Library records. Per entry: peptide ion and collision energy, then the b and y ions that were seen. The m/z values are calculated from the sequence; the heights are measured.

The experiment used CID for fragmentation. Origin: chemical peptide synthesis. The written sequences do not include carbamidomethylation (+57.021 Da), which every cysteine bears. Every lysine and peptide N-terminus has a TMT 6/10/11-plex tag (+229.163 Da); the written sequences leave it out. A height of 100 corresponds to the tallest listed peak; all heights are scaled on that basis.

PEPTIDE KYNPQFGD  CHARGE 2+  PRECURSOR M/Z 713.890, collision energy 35
338.135	2	y3
481.297	7	b4²⁺
545.326	84	b5²⁺
563.246	23	y5
587.428	13	b1
618.861	100	b6²⁺
647.371	55	b7²⁺
677.289	3	y6
750.491	9	b2
840.352	2	y7
864.534	45	b3
961.587	1	b4
1089.646	6	b5

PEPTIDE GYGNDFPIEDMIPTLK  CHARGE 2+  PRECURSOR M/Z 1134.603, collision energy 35
376.276	11	y1
450.255	3	b2
489.360	8	y2
507.276	2	b3
590.407	3	y3
621.319	8	b4
687.460	100	y4
736.346	97	b5
800.544	9	y5
883.415	36	b6
931.585	32	y6
980.468	3	b7
1046.612	12	y7
1093.552	11	b8
1175.654	7	y8
1222.594	13	b9
1288.738	2	y9
1337.621	42	b10
1385.791	28	y10
1468.662	22	b11
1532.860	37	y11
1581.746	49	b12
1647.886	2	y12
1761.929	1	y13
1779.846	2	b14
1818.951	2	y14
1892.930	4	b15

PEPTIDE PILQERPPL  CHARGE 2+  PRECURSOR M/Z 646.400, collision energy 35
229.155	21	y2
326.207	54	y3
327.223	8	b1
426.751	1	y7²⁺
440.307	33	b2
482.309	33	y4
483.800	100	b6²⁺
532.327	13	b7²⁺
553.391	34	b3
580.853	67	b8²⁺
611.351	15	y5
681.450	26	b4
739.410	25	y6
810.492	37	b5
852.494	35	y7
965.578	14	y8
966.593	43	b6
1063.646	25	b7

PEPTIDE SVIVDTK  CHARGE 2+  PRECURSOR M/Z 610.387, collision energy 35
317.202	12	b1
376.276	12	y1
416.271	26	b2
452.289	1	y6²⁺
477.323	100	y2
529.355	27	b3
592.350	34	y3
628.423	15	b4
691.419	26	y4
743.450	84	b5
804.503	21	y5
844.498	5	b6
903.571	10	y6

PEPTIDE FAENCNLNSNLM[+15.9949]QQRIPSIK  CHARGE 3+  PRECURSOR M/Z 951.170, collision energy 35
376.276	33	y1
577.318	33	b3
673.445	100	y4
887.496	100	y13²⁺
942.630	33	y6
1138.096	33	y17²⁺
1238.617	67	b19²⁺

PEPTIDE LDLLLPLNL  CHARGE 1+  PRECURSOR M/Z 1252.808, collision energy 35
456.282	1	y4
458.281	21	b2
569.366	1	y5
571.365	21	b3
684.449	52	b4
797.533	100	b5
894.586	3	b6
1007.670	10	b7
1121.713	16	b8

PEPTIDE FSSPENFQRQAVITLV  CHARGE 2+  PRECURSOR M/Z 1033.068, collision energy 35
377.239	1	b1
464.271	7	b2
514.317	1	y9²⁺
551.303	12	b3
587.851	3	y10²⁺
644.872	2	y11²⁺
648.355	2	b4
661.838	3	b9²⁺
709.394	2	y12²⁺
725.867	8	b10²⁺
743.466	2	y7
757.920	3	y13²⁺
761.386	28	b11²⁺
777.398	12	b5
801.436	2	y14²⁺
810.920	43	b12²⁺
844.952	7	y15²⁺
867.462	63	b13²⁺
891.441	9	b6
899.567	5	y8
917.986	100	b14²⁺
974.528	79	b15²⁺
1038.509	2	b7
1166.568	5	b8
1174.694	4	y10
1288.737	10	y11
1322.669	2	b9
1417.780	3	y12
1450.728	2	b10
1514.833	15	y13
1521.765	3	b11
1601.865	7	y14
1620.833	6	b12
1688.897	2	y15
1733.917	6	b13

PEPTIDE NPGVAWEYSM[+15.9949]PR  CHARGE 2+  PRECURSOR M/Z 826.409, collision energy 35
272.172	5	y2
344.213	82	b1
419.207	2	y3
441.266	3	b2
492.716	3	y7²⁺
498.287	12	b3
506.239	3	y4
577.769	2	y9²⁺
597.356	35	b4
606.279	4	y10²⁺
654.806	16	y11²⁺
668.393	27	b5
669.302	34	y5
798.345	27	y6
854.472	12	b6
983.515	45	b7
984.424	30	y7
1055.462	26	y8
1146.578	9	b8
1154.530	5	y9
1211.551	5	y10
1233.610	8	b9
1308.604	100	y11
1380.646	12	b10
1477.698	3	b11

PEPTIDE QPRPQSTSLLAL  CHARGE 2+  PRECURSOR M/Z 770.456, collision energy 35
358.229	7	b1
556.307	12	b8²⁺
611.383	3	b3
612.849	35	b9²⁺
669.391	97	b10²⁺
704.909	100	b11²⁺
836.494	1	b5
929.530	1	y9
1111.606	2	b8
1182.684	14	y11
1224.690	5	b9
1337.774	3	b10

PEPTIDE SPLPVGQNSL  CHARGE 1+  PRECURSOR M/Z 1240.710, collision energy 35
414.255	1	b2
518.257	3	y5
527.339	59	b3
617.325	1	y6
624.392	5	b4
714.378	100	y7
723.460	52	b5
780.482	15	b6
827.462	5	y8
908.540	39	b7
924.515	74	y9
1022.583	43	b8
1109.615	34	b9

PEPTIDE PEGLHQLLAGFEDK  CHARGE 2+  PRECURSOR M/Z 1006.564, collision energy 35
327.223	2	b1
376.276	85	y1
456.266	31	b2
491.303	20	y2
502.790	3	b7²⁺
504.782	4	y7²⁺
513.287	32	b3
559.332	1	b8²⁺
561.324	1	y8²⁺
594.851	3	b9²⁺
620.345	15	y3
623.361	2	b10²⁺
625.353	1	y9²⁺
626.371	40	b4
693.883	1	y10²⁺
750.425	3	y11²⁺
761.417	2	b12²⁺
763.430	48	b5
767.414	21	y4
778.935	8	y12²⁺
818.930	5	b13²⁺
824.435	78	y5
843.457	7	y13²⁺
891.489	100	b6
895.472	64	y6
1008.556	4	y7
1117.657	48	b8
1121.640	43	y8
1188.694	66	b9
1245.715	8	b10
1249.699	24	y9
1386.758	41	y10
1392.784	9	b11
1499.842	2	y11
1521.826	15	b12
1556.863	29	y12
1636.853	64	b13